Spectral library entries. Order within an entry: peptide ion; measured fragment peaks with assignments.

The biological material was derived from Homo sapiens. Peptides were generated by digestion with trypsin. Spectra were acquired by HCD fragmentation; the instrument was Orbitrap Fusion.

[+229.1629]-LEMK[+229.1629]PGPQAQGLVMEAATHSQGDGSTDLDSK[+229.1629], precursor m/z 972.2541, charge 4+
1. 136.0755 / 4
2. 225.0979 / 4 (internal HS)
3. 226.2565 / 6
4. 230.1696 / 29 (whole tag)
5. 248.1813 / 4
6. 343.2538 / 4 (b1)
7. 345.1972 / 5
8. 376.2732 / 10 (y1)
9. 459.2428 / 8
10. 463.3064 / 34 (y2)
11. 466.8014 / 3
12. 472.2969 / 7 (b2)
13. 480.8000 / 17 (b4^2+)
14. 532.6310 / 8
15. 544.3322 / 7
16. 557.8392 / 7 (b6^2+)
17. 572.3208 / 13
18. 578.3359 / 9 (y3)
19. 603.3431 / 4 (b3)
20. 629.3470 / 6
21. 645.3746 / 5
22. 655.3582 / 10
23. 656.3871 / 4
24. 670.3907 / 13 (b8^2+)
25. 673.3694 / 63
26. 691.4144 / 12 (y4)
27. 705.9108 / 10 (b9^2+)
28. 742.4320 / 7
29. 758.4601 / 17
30. 768.4410 / 21
31. 769.9465 / 9 (b10^2+)
32. 770.4423 / 10 (b10^2+ isotope)
33. 785.4624 / 4
34. 786.4536 / 100
35. 788.3812 / 6 (y13^2+)
36. 798.4508 / 26 (b11^2+)
37. 803.4656 / 3
38. 806.4494 / 9 (y5)
39. 841.0035 / 5
40. 843.4672 / 3
41. 854.9913 / 29 (b12^2+)
42. 904.5261 / 26 (b13^2+)
43. 907.4915 / 7 (y6)
44. 928.5370 / 11
45. 944.5383 / 37
46. 946.1528 / 3
47. 960.5997 / 12 (b4)
48. 961.5833 / 5
49. 968.2546 / 6
50. 970.0543 / 9 (b14^2+)
51. 994.5209 / 5 (y7)
52. 1034.5699 / 13 (b15^2+)
53. 1051.5441 / 16 (y8)
54. 1070.0909 / 7 (b16^2+)
55. 1070.5934 / 11 (b16^2+ isotope)
56. 1105.6061 / 6 (b17^2+)
57. 1147.1219 / 4 (b18-H2O^2+)
58. 1156.1296 / 4 (b18^2+)
59. 1166.5707 / 6 (y9)
60. 1223.5790 / 14 (y10)
61. 1224.6027 / 6
62. 1334.6343 / 6 (y11-NH3)
63. 1351.6606 / 7 (y11)
64. 1438.6912 / 14 (y12)
Probability: 0.99

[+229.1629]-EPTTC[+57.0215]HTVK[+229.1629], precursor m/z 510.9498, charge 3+
1. 133.0428 / 55 (imm. C(cam))
2. 155.1260 / 6
3. 173.1494 / 8
4. 175.1190 / 10
5. 175.1562 / 7
6. 193.1084 / 7
7. 221.1030 / 5 (internal HT-H2O)
8. 226.2785 / 16
9. 230.1697 / 81 (whole tag)
10. 239.1135 / 8 (internal HT)
11. 248.1794 / 20
12. 253.0752 / 5
13. 256.1580 / 8
14. 270.1028 / 8 (internal C[+57.0215]H-CO)
15. 298.0964 / 12 (internal C[+57.0215]H)
16. 311.6739 / 12
17. 320.6790 / 10
18. 331.2158 / 16 (a1)
19. 348.2231 / 28 (y4-H2O^2+)
20. 357.2308 / 10 (y4^2+)
21. 359.2115 / 73 (b1)
22. 359.2632 / 5
23. 376.2753 / 100 (y1)
24. 400.2582 / 9
25. 432.3104 / 15
26. 433.3081 / 14
27. 434.2358 / 5
28. 456.2650 / 6 (b2)
29. 464.2327 / 6
30. 475.3429 / 97 (y2)
31. 478.2281 / 9 (b6^2+)
32. 501.8133 / 7
33. 504.9428 / 21 (precursor-H2O^3+)
34. 505.2816 / 22 (precursor-H2O^3+ isotope)
35. 505.7532 / 5
36. 506.7409 / 5
37. 513.2862 / 6
38. 519.7466 / 11 (b7-H2O^2+)
39. 528.7546 / 9 (b7^2+)
40. 532.3692 / 6
41. 539.3035 / 18 (b3-H2O)
42. 555.2842 / 9
43. 557.3105 / 30 (b3)
44. 558.3809 / 10 (y3-H2O)
45. 576.3911 / 92 (y3)
46. 577.8140 / 7 (y8-H2O^2+)
47. 586.3708 / 13
48. 586.8232 / 8 (y8^2+)
49. 588.3511 / 21
50. 614.3388 / 12
51. 630.3530 / 16
52. 640.3491 / 20 (b4-H2O)
53. 657.3619 / 5
54. 658.3602 / 41 (b4)
55. 695.4427 / 11 (y4-H2O)
56. 713.4508 / 19 (y4)
57. 727.3841 / 24
58. 790.3945 / 37 (a5)
59. 800.3705 / 8
60. 818.3900 / 54 (b5)
61. 863.5203 / 6
62. 864.5437 / 22
63. 866.5400 / 17
64. 867.5264 / 5
Probability: 0.99